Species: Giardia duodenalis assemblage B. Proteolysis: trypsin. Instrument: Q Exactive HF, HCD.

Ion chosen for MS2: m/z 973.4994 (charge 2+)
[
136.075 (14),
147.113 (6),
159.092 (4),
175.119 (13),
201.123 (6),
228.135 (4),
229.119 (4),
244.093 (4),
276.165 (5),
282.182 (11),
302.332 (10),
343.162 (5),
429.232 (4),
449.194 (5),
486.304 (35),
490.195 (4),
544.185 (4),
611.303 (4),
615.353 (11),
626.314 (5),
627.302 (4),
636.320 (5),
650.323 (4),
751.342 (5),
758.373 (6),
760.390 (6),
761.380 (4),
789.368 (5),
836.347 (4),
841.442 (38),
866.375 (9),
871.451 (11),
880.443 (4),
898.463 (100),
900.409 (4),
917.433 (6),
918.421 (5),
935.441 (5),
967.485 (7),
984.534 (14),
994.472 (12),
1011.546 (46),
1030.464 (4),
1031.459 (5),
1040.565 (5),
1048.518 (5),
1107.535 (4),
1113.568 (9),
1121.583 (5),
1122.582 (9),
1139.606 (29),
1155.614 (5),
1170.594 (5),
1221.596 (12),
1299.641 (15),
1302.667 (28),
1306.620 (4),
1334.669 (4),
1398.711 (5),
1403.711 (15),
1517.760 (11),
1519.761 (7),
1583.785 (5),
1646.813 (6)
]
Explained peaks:
* 175.119 = y1 +R
* 276.165 = y2 +T
* 486.304 = y4 +PL
* 841.442 = y7 +PEE
* 898.463 = y8 +G
* 1011.546 = y9 +L
* 1139.606 = y10 +Q
* 1302.667 = y11 +Y
* 1403.711 = y12 +T
* 1517.760 = y13 +N
* 1646.813 = y14 +E
* 201.123 = b2 +LS
* 429.232 = b4 +VE
* 935.441 = b8
* 1122.582 = y10-NH3
* 282.182 = b3-H2O
* 626.314 = b6-H2O
* 627.302 = b6-NH3
* 917.433 = b8-H2O
* 918.421 = b8-NH3
* 229.119 = int. VE
* 244.093 = int. EN
* 343.162 = int. VEN
* 136.075 = imm. Y
Sequences that fit: {"LSVENTYQLGPEEPLTR": "almost certain"}
Modifications: none
Monoisotopic mass: 1944.9793 Da
Mass error: +2.6 ppm
Explained intensity: 62%
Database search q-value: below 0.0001
Measured neutral mass: 1944.984 Da
Stretches of unproven order: L1-S2, P11-E13, P14-L15